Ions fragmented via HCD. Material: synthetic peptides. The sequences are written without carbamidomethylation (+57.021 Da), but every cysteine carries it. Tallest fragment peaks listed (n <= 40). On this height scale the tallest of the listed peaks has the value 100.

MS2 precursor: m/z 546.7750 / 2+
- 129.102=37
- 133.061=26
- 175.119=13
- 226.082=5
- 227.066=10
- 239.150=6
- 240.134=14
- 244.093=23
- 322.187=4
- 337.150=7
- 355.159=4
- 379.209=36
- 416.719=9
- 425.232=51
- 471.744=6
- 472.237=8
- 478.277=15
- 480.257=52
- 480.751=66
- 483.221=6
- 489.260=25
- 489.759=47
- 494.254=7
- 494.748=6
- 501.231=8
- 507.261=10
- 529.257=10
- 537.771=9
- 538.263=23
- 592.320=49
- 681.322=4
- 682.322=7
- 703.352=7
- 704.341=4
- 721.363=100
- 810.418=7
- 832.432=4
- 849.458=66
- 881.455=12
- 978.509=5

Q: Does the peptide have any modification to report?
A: No, none.

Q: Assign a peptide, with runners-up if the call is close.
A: DQKENVGFR [99%]

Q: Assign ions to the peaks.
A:
175.119: y(1)
226.082: b(2)-H2O
227.066: b(2)-NH3
244.093: b(2)
322.187: y(2)
355.159: b(3)-NH3
379.209: y(3)
416.719: y(7)-NH3(2+)
425.232: y(7)(2+)
478.277: y(4)
480.257: y(8)-H2O(2+)
480.751: y(8)-NH3(2+)
483.221: b(4)-H2O
489.260: y(8)(2+)
501.231: b(4)
537.771: prec-H2O(2+)
538.263: prec-NH3(2+)
592.320: y(5)
703.352: y(6)-H2O
704.341: y(6)-NH3
721.363: y(6)
832.432: y(7)-NH3
849.458: y(7)